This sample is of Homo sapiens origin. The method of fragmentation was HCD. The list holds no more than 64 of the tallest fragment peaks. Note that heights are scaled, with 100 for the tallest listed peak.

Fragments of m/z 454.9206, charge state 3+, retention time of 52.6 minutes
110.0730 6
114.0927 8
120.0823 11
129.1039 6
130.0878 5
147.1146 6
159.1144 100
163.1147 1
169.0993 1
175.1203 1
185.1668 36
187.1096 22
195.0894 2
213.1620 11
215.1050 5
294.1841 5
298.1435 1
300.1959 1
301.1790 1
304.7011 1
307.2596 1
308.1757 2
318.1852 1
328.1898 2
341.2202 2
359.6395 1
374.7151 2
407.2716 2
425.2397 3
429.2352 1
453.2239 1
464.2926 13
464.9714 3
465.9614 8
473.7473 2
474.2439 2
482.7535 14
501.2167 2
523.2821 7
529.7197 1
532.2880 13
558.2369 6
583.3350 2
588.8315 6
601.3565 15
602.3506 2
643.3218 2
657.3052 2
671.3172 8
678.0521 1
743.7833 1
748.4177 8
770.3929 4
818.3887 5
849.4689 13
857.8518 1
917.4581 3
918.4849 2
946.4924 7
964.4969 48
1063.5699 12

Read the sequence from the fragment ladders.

The precursor ion at m/z 454.9206 carries charge 3+, so its neutral mass is 1361.740 Da.

y series from the C-terminal end, starting value H2O + H+ (19.018):
y1 147.1146: +128.0968 = K
y2 294.1841: +147.0695 = F
y3 407.2716: +113.0875 = L/I
y4 464.2926: +57.0210 = G
y5 601.3565: +137.0639 = H
y6 748.4177: +147.0612 = F
y7 849.4689: +101.0512 = T
y8 964.4969: +115.0280 = D
y9 1063.5699: +99.0730 = V
Going from the last y ion to the whole peptide (MH+): 299.18 = a mass that would fit L/I + W

From the N-terminus, the b series, with one proton (1.007) as its origin:
b2 187.1096: +186.1023 = a mass that would fit S + V
b3 300.1959: +113.0863 = L/I

Combined: <186.1023>LVDTFHGLFK. These steps give only the mass of each gap. Each L may be isoleucine.

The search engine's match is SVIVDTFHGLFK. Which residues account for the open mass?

SV accounts for the 186.1023 gap (calc. 186.100).
Peptide mass: 1361.734 Da (calculated).

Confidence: very high
Fragment assignments: 159.1144 a2, 964.4969 y8, 185.1668 int. VI-CO, 187.1096 b2, 601.3565 y5, 482.7535 y8 2+, 464.2926 y4, 849.4689 y7, 532.2880 y9 2+, 1063.5699 y9, 213.1620 int. VI, 120.0823 Imm-F, 748.4177 y6, 946.4924 y8-H2O, 523.2821 y9-H2O 2+, 588.8315 y10 2+, 147.1146 y1, 110.0730 Imm-H, 129.1039 y1-H2O, 215.1050 int. VD, 294.1841 y2, 130.0878 y1-NH3, 425.2397 y7 2+, 328.1898 int. IVD, 308.1757 int. HGL, 474.2439 y8-NH3 2+, 501.2167 int. DTFH, 195.0894 int. HG, 407.2716 y3, 374.7151 y6 2+, 473.7473 y8-H2O 2+, 169.0993 b2-H2O, 301.1790 y5 2+, 300.1959 b3, 318.1852 int. GLF